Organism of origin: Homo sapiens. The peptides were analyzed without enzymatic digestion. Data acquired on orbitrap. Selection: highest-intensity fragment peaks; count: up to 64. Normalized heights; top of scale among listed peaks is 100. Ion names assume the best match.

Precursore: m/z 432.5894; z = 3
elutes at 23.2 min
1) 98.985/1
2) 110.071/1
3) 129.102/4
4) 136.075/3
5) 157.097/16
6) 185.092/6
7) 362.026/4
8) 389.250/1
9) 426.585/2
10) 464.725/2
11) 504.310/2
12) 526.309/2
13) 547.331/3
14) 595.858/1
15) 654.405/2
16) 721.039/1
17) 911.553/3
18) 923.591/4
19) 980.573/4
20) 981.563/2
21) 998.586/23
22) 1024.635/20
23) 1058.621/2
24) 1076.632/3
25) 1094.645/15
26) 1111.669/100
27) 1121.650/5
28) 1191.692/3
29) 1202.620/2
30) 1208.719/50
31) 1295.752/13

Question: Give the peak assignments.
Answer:
110.071  H immonium
157.097  a2
185.092  b2
389.250  y3
426.585  parent-18^3+
504.310  y8-17^2+
526.309  y4
547.331  y9-18^2+
595.858  y10-18^2+
654.405  y5
923.591  y7
1024.635  y8
1094.645  y9-17
1111.669  y9
1191.692  y10-17
1208.719  y10
1295.752  parent

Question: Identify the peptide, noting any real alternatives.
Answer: SPSTLRKHTRL (confident)

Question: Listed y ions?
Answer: y3, y4, y5, y7, y8, y9 and y10.